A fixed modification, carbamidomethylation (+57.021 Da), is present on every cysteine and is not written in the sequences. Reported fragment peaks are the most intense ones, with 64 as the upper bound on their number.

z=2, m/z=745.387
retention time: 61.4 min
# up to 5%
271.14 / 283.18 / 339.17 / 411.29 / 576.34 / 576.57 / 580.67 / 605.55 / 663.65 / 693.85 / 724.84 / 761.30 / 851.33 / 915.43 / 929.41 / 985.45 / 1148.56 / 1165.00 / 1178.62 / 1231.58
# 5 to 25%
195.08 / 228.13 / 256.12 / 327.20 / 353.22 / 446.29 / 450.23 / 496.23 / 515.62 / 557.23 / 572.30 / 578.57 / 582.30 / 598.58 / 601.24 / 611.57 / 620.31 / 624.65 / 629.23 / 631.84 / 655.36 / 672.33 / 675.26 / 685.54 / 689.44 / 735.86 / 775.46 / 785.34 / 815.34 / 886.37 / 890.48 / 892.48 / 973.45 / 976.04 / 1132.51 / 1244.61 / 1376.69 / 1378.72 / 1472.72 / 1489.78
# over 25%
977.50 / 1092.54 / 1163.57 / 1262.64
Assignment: LNVADSDSIESVIK
Est. probability: 99%
Bonds covered: 9 of 13
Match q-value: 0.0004
Labelled peaks: 1163.57 is y11, 1092.54 is y10, 1262.64 is y12, 977.50 is y9, 890.48 is y8, 327.20 is b3, 775.46 is y7, 446.29 is y4, 228.13 is b2, 1376.69 is y13, 582.30 is y11^2, 496.23 is b5-17, 1244.61 is y12-18, 785.34 is b8-17, 631.84 is y12^2, 915.43 is b9

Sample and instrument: Digested with trypsin. The instrument used was timsTOF Pro.